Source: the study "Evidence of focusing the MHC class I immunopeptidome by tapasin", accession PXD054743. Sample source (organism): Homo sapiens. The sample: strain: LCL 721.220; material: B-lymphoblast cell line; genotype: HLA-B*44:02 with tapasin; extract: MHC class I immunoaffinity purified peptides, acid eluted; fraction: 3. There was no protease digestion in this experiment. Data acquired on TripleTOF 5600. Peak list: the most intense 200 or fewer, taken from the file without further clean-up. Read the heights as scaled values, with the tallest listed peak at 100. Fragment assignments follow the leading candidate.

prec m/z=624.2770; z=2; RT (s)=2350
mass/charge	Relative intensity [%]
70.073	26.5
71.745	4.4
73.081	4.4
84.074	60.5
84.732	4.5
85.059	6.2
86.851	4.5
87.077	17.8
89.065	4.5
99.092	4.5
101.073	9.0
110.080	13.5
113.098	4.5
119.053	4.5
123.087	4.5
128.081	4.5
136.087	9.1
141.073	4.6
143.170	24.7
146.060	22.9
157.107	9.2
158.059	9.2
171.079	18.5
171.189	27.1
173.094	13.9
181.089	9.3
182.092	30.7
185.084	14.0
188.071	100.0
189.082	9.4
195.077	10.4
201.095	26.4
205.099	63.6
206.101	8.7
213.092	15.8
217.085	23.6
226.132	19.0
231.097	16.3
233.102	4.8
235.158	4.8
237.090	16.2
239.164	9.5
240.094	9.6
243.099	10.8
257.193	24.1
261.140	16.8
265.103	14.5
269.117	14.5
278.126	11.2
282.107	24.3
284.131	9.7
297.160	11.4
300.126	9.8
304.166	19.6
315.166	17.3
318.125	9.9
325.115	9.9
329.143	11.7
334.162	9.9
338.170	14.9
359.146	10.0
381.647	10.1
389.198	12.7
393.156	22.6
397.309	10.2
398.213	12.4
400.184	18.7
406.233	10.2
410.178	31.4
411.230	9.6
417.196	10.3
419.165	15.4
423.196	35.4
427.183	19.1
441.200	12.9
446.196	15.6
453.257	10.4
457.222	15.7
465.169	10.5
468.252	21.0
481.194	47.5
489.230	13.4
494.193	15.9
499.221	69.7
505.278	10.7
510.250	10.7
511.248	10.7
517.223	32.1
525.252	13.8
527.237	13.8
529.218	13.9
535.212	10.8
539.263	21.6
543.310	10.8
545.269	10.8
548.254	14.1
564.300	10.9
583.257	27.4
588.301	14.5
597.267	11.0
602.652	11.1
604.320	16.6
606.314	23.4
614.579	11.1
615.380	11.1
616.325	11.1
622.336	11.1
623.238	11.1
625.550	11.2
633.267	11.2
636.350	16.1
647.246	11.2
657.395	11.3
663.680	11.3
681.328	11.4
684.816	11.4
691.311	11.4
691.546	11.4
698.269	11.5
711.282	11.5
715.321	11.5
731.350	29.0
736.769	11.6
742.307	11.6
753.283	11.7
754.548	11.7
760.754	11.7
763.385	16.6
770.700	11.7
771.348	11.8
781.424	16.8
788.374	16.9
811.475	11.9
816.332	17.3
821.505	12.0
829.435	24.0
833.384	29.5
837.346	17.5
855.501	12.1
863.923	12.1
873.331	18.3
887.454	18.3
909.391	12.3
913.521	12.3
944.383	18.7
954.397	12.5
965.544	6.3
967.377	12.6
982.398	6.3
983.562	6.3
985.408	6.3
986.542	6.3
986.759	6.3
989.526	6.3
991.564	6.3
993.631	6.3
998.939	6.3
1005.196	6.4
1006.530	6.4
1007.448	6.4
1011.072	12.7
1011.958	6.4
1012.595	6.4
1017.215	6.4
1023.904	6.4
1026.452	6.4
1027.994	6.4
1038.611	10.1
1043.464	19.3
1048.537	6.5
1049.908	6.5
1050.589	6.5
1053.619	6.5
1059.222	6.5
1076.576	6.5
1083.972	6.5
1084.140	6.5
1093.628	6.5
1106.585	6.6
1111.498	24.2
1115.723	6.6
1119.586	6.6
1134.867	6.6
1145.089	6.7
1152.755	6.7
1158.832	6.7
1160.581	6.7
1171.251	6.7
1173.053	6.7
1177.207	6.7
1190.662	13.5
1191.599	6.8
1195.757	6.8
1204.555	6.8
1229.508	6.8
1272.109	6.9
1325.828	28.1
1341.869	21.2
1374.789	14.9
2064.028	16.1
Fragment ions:
ion	m/z
y1 +W	205.099
y2 +V	304.166
y6	731.350
b3 +QEA	329.143
b5 +ST	517.223
b8 +PDS	816.332
b9 +Q	944.383
b10 +V	1043.464
b2-H2O	240.094
b5-H2O	499.221
b7-H2O	711.282
b10-NH3	1026.452
a5	489.230
y1 13C	206.101
Match: QEASTPDSQVW
Confidence: 90%
Alternatives: -
Elemental formula: C53H78N14O21 | Calculated monoisotopic mass: 1246.5466 Da | Mass error: -5.7 ppm | Share of listed intensity explained: 12% | Bond coverage: 5 of 10 | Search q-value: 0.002 | Measured neutral mass: 1246.539 Da